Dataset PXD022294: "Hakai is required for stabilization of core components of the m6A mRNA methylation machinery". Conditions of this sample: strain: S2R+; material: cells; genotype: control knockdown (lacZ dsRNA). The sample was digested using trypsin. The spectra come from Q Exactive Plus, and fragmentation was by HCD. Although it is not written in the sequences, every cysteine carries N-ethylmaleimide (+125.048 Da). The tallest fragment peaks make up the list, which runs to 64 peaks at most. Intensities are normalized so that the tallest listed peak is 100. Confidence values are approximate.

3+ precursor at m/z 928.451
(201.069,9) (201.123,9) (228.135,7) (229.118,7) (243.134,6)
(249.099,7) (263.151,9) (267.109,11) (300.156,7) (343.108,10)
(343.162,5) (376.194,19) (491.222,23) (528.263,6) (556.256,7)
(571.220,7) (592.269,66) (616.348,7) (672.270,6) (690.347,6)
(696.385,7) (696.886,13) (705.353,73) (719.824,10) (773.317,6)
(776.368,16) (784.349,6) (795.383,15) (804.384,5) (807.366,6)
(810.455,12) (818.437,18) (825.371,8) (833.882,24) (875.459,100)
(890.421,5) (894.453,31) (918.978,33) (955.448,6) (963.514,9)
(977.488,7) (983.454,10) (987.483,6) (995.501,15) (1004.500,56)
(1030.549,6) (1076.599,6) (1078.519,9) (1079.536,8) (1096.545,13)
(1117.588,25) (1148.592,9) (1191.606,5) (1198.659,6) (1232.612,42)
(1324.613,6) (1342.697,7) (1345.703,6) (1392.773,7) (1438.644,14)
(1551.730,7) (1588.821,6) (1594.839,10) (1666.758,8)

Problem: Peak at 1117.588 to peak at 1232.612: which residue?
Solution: A gap of 115.024 fits aspartate (D), residue mass 115.027.

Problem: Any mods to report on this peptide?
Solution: Yes, report oxidation on M3.

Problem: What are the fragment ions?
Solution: 201.123 int. VT, 228.135 int. NL, 229.118 int. LD, 243.134 int. LE, 300.156 int. LEG, 343.108 int. CN, 343.162 int. NLD, 376.194 y3, 491.222 y4, 528.263 a5, 556.256 b5, 571.220 int. CNLD, 592.269 y5, 705.353 y6, 719.824 b13++, 776.368 b14++, 795.383 b8, 818.437 y7, 825.371 b15-NH3++, 833.882 b15++, 875.459 y8, 890.421 b16++, 894.453 b9, 977.488 b10-H2O, 983.454 b18++, 987.483 y9-NH3, 995.501 b10, 1004.500 y9, 1096.545 b11, 1117.588 y10, 1232.612 y11, 1324.613 b12, 1345.703 y12, 1438.644 b13, 1551.730 b14, 1666.758 b15

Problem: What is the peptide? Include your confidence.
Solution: VAM(+15.99)THPAAVTTCNLDLEGLITDSNR (prob. 0.99)

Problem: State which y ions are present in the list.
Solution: y3, y4, y5, y6, y7, y8, y9, y10, y11 and y12.

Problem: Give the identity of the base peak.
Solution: m/z: 875.459 | Ion: y8 | Description: the last 8 residues (GLITDSNR), charge 1+